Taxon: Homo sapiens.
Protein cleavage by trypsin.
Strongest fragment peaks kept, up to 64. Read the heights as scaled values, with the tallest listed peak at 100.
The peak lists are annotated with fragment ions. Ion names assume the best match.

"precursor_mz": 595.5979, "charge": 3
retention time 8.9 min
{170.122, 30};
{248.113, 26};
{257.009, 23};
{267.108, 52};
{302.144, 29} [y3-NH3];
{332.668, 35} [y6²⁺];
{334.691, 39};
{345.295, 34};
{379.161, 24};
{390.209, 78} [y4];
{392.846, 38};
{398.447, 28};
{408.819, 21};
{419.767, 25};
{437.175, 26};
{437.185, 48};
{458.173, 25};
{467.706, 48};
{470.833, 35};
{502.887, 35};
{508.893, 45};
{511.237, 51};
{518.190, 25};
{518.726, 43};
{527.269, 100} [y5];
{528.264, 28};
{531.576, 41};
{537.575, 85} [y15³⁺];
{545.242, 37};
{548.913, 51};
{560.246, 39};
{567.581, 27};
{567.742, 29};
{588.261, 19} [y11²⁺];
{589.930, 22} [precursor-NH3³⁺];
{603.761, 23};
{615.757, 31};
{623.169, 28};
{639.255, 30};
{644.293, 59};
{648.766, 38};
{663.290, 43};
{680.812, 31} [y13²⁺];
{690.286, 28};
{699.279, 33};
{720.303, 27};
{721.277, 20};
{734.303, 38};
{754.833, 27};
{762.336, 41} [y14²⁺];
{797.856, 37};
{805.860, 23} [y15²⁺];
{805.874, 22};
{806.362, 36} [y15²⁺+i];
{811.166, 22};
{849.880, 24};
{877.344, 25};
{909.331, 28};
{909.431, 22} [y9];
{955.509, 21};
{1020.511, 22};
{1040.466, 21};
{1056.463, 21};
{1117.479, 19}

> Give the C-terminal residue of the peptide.
Arginine (R).

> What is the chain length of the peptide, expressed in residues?
Length: 17 residues.

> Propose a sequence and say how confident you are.
SSSYGQHESASHHASGR (firm)